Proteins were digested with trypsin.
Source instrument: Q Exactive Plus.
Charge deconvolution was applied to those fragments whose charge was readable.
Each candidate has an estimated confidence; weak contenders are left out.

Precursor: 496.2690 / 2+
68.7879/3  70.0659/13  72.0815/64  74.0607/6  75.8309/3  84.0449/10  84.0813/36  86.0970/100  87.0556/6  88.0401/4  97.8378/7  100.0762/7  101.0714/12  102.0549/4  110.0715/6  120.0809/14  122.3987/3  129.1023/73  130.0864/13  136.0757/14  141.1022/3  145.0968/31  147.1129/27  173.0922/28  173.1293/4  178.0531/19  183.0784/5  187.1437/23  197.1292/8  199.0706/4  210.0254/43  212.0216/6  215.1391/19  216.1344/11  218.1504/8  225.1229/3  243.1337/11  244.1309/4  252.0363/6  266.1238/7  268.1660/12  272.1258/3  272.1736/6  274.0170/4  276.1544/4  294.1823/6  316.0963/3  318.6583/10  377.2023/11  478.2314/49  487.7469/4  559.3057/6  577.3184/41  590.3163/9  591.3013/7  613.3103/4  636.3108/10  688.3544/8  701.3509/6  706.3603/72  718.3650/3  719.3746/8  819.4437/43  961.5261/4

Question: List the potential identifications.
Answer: ATIEVTTEK (99%)

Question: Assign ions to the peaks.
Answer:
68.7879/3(unassigned)  70.0659/13(unassigned)  72.0815/64(imm(V))  74.0607/6(imm(T))  75.8309/3(unassigned)  84.0449/10(imm(E-H2O))  84.0813/36(imm(K-NH3))  86.0970/100(imm(L/I))  87.0556/6(unassigned)  88.0401/4(unassigned)  97.8378/7(unassigned)  100.0762/7(unassigned)  101.0714/12(unassigned)  102.0549/4(imm(E))  110.0715/6(unassigned)  120.0809/14(unassigned)  122.3987/3(unassigned)  129.1023/73(y(1)-H2O)  130.0864/13(y(1)-NH3)  136.0757/14(unassigned)  141.1022/3(unassigned)  145.0968/31(a(2))  147.1129/27(y(1))  173.0922/28(b(2))  173.1293/4(unassigned)  178.0531/19(unassigned)  183.0784/5(unassigned)  187.1437/23(internal TI-CO)  197.1292/8(internal TI-H2O)  199.0706/4(unassigned)  210.0254/43(unassigned)  212.0216/6(unassigned)  215.1391/19(internal TI)  216.1344/11(unassigned)  218.1504/8(unassigned)  225.1229/3(internal IE-H2O)  243.1337/11(internal IE)  244.1309/4(unassigned)  252.0363/6(unassigned)  266.1238/7(unassigned)  268.1660/12(b(3)-H2O)  272.1258/3(unassigned)  272.1736/6(unassigned)  274.0170/4(unassigned)  276.1544/4(y(2))  294.1823/6(unassigned)  316.0963/3(unassigned)  318.6583/10(unassigned)  377.2023/11(y(3))  478.2314/49(unassigned)  487.7469/4(unassigned)  559.3057/6(y(5)-H2O)  577.3184/41(y(5))  590.3163/9(unassigned)  591.3013/7(unassigned)  613.3103/4(unassigned)  636.3108/10(unassigned)  688.3544/8(y(6)-H2O)  701.3509/6(unassigned)  706.3603/72(y(6))  718.3650/3(unassigned)  719.3746/8(unassigned)  819.4437/43(y(7))  961.5261/4(unassigned)

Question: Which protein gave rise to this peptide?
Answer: Lipoprotein (SAMN05444388_105255, A0A1M5P705), residues 291 to 299.

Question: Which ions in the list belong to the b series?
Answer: b2.

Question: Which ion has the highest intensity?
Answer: For m/z 86.0970, the assignment is imm(L/I): the immonium ion of leucine or isoleucine.